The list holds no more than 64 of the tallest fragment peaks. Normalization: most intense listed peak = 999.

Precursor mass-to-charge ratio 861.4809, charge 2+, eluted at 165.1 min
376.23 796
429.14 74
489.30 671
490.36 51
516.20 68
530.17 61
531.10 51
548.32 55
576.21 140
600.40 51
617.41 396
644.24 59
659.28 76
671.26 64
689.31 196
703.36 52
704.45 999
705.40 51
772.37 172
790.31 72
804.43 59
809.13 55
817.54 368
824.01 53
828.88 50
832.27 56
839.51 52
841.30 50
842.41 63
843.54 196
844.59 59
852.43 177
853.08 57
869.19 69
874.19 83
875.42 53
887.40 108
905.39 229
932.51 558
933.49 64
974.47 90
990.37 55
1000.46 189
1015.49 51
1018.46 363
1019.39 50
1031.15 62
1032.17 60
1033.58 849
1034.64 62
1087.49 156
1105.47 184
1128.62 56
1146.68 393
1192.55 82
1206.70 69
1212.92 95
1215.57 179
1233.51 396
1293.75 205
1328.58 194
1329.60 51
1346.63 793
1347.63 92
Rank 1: IGEEFLTDLSQLK(tmt)
Certainty: near certain, 99%
Close rivals: none close
PTMs: a TMT 6/10/11-plex tag on K13
Calculated monoisotopic mass: 1720.9450 Da
Precursor error: +1.3 ppm
Matched intensity: 83%
Bond coverage: 9 of 12
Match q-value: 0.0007
Protein: Glycogen phosphorylase, brain form (PYGB, P11216)
Measured neutral mass: 1720.947 Da
Residues whose order the peaks leave open: I1-E4
Identified fragments: y1 = 376.23 | b4 = 429.14 | y2 = 489.30 | y2 isotope = 490.36 | a5 = 548.32 | b5 = 576.21 | y3-NH3 = 600.40 | y3 = 617.41 | b6-H2O = 671.26 | b6 = 689.31 | y4 = 704.45 | y4 isotope = 705.40 | b7-H2O = 772.37 | b7 = 790.31 | y5 = 817.54 | parent-H2O(2+) = 852.43 | b8-H2O = 887.40 | b8 = 905.39 | y6 = 932.51 | y6 isotope = 933.49 | b9-H2O = 1000.46 | y7-H2O = 1015.49 | b9 = 1018.46 | b9 isotope = 1019.39 | y7 = 1033.58 | y7 isotope = 1034.64 | b10-H2O = 1087.49 | b10 = 1105.47 | y8-H2O = 1128.62 | y8 = 1146.68 | b11-H2O = 1215.57 | b11 = 1233.51 | y9 = 1293.75 | b12-H2O = 1328.58 | b12 = 1346.63 | b12 isotope = 1347.63

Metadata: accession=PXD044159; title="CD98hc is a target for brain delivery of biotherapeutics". Sample: Homo sapiens. Enzymatic digestion was performed using trypsin. For these measurements the instrument was Orbitrap Fusion and fragmentation was done by CID. Fragment m/z values are accurate only to about 0.5.